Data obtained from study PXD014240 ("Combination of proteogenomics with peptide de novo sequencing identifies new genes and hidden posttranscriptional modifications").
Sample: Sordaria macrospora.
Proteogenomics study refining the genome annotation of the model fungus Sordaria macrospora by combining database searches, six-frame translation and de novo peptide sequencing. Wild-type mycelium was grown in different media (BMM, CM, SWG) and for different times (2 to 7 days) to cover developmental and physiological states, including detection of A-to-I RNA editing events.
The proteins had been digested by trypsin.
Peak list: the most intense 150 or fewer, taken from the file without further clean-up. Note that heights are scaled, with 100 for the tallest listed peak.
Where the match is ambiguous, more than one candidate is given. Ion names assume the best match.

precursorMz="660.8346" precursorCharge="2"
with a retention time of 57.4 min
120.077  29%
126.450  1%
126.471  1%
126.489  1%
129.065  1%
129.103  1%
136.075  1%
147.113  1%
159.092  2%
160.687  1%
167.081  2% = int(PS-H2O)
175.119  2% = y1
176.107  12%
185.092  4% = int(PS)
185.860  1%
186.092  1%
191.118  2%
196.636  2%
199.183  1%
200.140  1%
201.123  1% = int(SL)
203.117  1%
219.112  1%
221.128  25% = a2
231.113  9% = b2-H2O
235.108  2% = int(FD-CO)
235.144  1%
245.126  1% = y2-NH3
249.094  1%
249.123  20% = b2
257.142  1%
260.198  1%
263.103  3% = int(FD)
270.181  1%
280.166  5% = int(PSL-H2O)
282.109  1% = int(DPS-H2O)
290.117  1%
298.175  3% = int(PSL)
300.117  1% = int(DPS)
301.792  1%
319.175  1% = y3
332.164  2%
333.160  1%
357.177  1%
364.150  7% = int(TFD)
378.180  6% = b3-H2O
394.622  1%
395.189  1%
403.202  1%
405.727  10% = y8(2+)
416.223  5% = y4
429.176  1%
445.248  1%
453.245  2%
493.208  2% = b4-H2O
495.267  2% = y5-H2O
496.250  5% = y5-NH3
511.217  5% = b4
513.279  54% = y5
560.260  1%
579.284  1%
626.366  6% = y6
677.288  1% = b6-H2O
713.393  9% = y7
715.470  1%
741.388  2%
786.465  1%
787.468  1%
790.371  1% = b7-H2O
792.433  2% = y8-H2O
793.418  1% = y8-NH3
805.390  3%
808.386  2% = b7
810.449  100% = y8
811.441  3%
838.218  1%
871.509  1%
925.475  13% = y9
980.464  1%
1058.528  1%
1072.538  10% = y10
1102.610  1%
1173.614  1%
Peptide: FTFDPSLPPGSR
Probability correct: 99%
Molecular formula: C61H89N15O18 | Cleavages seen: 9 of 11 | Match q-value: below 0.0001 | Protein: 5'-nucleotidase (SMACR_07294, A0A8S8ZNS7) | Observed mass: 1319.655 Da | Residues the ladder does not order: F1-T2, G10-S11